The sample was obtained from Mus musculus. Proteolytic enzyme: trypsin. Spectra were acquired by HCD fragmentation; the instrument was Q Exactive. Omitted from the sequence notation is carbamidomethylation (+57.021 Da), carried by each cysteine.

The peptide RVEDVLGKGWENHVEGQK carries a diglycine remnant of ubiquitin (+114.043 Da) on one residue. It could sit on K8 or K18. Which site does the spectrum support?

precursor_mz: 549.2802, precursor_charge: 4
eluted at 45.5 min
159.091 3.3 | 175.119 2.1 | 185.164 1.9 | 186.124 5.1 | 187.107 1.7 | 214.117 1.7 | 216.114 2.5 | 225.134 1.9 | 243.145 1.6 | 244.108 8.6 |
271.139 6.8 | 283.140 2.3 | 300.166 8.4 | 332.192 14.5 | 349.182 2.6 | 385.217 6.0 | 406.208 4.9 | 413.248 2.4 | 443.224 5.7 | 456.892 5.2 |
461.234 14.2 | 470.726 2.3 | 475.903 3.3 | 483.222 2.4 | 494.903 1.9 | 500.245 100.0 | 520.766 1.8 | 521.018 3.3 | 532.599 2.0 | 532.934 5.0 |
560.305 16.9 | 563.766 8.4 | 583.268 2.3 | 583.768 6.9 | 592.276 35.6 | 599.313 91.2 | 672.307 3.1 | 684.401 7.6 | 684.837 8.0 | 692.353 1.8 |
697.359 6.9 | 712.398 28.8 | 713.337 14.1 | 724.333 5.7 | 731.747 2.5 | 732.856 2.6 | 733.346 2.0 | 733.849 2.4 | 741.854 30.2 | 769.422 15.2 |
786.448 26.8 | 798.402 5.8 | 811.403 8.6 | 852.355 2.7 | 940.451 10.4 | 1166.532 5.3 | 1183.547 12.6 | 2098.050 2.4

site: K8 | peptide: RVEDVLGK[GG]GWENHVEGQK. Fits K8, not K18: y(3) at 332.192, y(5) at 560.305 and y(10)^2 at 592.276.

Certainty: very strong
Matched peaks:
500.245	b(4)
599.313	b(5)
592.276	y(10)^2
741.854	y(12)^2
712.398	b(6)
560.305	y(5)
769.422	b(7)
332.192	y(3)
461.234	y(4)
713.337	y(11)^2
1183.547	y(10)
940.451	y(8)
811.403	y(7)
244.108	GW internal
300.166	GK[GG] internal
563.766	y(9)^2
684.401	a(6)
697.359	y(6)
583.768	y(10)-NH3^2
271.139	y(7)^3
385.217	b(3)
798.402	y(13)^2
443.224	y(4)-H2O
1166.532	y(10)-NH3
406.208	y(7)^2
159.091	immonium W
475.903	y(11)^3
349.182	y(6)^2
732.856	y(12)-H2O^2
216.114	GW-CO internal
413.248	LGK[GG] internal
483.222	b(4)-NH3
733.849	y(12)-NH3^2 isotope
583.268	y(10)-H2O^2
470.726	y(8)^2
532.599	y(13)^3
733.346	y(12)-NH3^2
494.903	y(12)^3
692.353	b(11)^2